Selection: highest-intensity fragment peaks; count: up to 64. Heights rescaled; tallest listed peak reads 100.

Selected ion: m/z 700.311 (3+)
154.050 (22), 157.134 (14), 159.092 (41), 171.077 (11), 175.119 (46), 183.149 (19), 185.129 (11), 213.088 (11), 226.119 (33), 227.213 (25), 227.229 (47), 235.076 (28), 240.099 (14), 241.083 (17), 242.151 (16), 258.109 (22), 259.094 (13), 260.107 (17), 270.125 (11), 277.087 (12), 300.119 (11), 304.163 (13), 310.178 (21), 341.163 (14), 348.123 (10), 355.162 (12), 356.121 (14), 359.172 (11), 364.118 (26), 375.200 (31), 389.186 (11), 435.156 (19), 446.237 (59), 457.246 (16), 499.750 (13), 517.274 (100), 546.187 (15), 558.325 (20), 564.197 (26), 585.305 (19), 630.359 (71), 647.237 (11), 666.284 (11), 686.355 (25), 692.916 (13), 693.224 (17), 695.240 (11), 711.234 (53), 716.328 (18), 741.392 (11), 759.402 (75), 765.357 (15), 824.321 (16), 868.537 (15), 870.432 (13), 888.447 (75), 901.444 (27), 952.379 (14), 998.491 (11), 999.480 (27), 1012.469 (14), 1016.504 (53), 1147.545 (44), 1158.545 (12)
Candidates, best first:
* SM[Oxidation]EAEM[Oxidation]IQMQEELAAAER | confident, 99%
Modified residues: oxidation on M2 and oxidation on M6; Chemical formula: C83H139N23O34S3; Theoretical neutral mass: 2097.9017 Da; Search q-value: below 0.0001; Species: Danio rerio; Measured neutral mass: 2097.911 Da; Order not shown by the fragments: S1-M2
Ion assignments: 157.134 is internal LA-CO | 171.077 is b2-CH4SO | 175.119 is y1 | 185.129 is internal LA | 235.076 is b2 | 240.099 is internal QE-H2O | 241.083 is internal EE-H2O | 242.151 is internal IQ | 258.109 is internal QE | 259.094 is internal EE | 260.107 is internal QM | 277.087 is internal M[Oxidation]E | 300.119 is b3-CH4SO | 304.163 is y2 | 348.123 is internal M[Oxidation]EA | 364.118 is b3 | 375.200 is y3 | 389.186 is internal M[Oxidation]IQ | 435.156 is b4 | 446.237 is y4 | 499.750 is y9-H2O^2 | 517.274 is y5 | 546.187 is b5-H2O | 564.197 is b5 | 630.359 is y6 | 647.237 is b6-CH4SO | 693.224 is b6-H2O | 711.234 is b6 | 741.392 is y7-H2O | 759.402 is y7 | 824.321 is b7 | 870.432 is y8-H2O | 888.447 is y8 | 952.379 is b8 | 998.491 is y9-H2O | 999.480 is y9-NH3 | 1016.504 is y9 | 1147.545 is y10
Another precursor seems to contribute: WTALEDPQEQSQTGAFYK (3+, m/z 700.33): 310.178 is y2 | 359.172 is b3 | 457.246 is y3 | 585.305 is y5 | 686.355 is y6 | 716.328 is b6 | 901.444 is y8 | 1158.545 is y10

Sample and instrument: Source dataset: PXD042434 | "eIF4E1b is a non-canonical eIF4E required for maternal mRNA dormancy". The sample analysed here came from Danio rerio. The protease used was trypsin. The experiment used HCD for fragmentation.